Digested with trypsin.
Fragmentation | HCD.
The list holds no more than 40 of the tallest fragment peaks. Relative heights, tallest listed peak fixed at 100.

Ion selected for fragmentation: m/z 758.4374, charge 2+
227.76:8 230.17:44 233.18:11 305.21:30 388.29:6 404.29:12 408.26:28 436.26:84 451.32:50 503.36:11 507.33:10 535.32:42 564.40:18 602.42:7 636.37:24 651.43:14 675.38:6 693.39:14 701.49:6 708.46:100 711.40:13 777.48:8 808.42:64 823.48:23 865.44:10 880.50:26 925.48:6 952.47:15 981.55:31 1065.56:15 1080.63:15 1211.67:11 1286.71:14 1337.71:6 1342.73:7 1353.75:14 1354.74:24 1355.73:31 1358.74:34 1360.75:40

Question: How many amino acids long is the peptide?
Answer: Peptide length = 9 residues.

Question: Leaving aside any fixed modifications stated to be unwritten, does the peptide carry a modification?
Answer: Yes, the peptide carries a TMTpro tag on the N-terminus, deamidation on N5 and a TMTpro tag on K9.

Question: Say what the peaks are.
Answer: 451.32 y1+ +K(+304.21) | 564.40 y2+ +L | 651.43 y3+ +S | 708.46 y4+ +G | 823.48 y5+ +N(+0.98) | 880.50 y6+ +G | 981.55 y7+ +T | 1080.63 y8+ +V | 436.26 b1+ +(+304.21)-M | 535.32 b2+ +V | 636.37 b3+ +T | 693.39 b4+ +G | 808.42 b5+ +N(+0.98) | 865.44 b6+ +G | 952.47 b7+ +S | 1065.56 b8+ +L | 675.38 b4-H2O+ | 408.26 a1+ | 507.33 a2+ | 305.21 tag ion

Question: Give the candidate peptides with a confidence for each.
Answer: (+304.21)-MVTGN(+0.98)GSLK(+304.21) - very high

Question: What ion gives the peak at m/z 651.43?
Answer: The peak at m/z 651.43 is the ion y3+, which here means the last 3 residues (SLK), charge 1+.

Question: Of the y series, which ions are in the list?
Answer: y1, y2, y3, y4, y5, y6, y7 and y8.

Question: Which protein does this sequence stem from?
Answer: DNA mismatch repair protein Msh6 (MSH6, P52701), residues 303 to 311.